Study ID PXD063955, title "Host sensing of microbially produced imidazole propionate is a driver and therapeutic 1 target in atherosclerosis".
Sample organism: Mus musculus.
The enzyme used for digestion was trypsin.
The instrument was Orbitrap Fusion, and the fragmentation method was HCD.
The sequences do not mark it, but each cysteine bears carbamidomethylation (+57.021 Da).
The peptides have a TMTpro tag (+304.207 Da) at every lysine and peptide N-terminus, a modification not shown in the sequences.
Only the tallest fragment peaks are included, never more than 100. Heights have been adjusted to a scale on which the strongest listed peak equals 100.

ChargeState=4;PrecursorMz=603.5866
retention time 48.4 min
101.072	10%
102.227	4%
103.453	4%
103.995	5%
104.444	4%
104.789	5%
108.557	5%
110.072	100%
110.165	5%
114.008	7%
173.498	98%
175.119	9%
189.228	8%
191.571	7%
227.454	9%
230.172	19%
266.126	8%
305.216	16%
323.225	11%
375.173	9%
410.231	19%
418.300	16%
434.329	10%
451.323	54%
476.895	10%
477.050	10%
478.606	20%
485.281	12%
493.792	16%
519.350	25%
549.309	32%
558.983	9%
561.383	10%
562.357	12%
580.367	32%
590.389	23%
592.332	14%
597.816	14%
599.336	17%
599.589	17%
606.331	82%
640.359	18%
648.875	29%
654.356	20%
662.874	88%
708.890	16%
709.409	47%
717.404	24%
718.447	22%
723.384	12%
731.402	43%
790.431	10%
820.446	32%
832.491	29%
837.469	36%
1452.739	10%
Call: LTAQNHQNLHIQEEK, near certain
Formula: C92[13C]14H173N27[15N]4O32
Monoisotopic mass: 2410.3214 Da
Error: -1.7 ppm
Explained intensity: 67%
Protein match: Deoxynucleotidyltransferase terminal-interacting protein 2 (Dnttip2, Q8R2M2)
Organism: Mus musculus
Ion assignments: {"y1": 451.323, "y2": 580.367, "y3": 709.409, "y4": 837.469, "y10++": 790.431, "b1": 418.300, "b2": 519.350, "b3": 590.389, "b4": 718.447, "b5": 832.491, "b6++": 485.281, "b7++": 549.309, "b8++": 606.331, "b9++": 662.874, "b10++": 731.402, "y2-H2O": 562.357, "y4-NH3": 820.446, "y4-H2O++": 410.231, "y8-H2O++": 648.875, "b8-NH3++": 597.816, "prec-NH3++++": 599.336, "int(HQ)": 266.126, "imm. Q": 101.072, "imm. H": 110.072, "tag ion": 305.216, "prec-NH3++++ M+1": 599.589}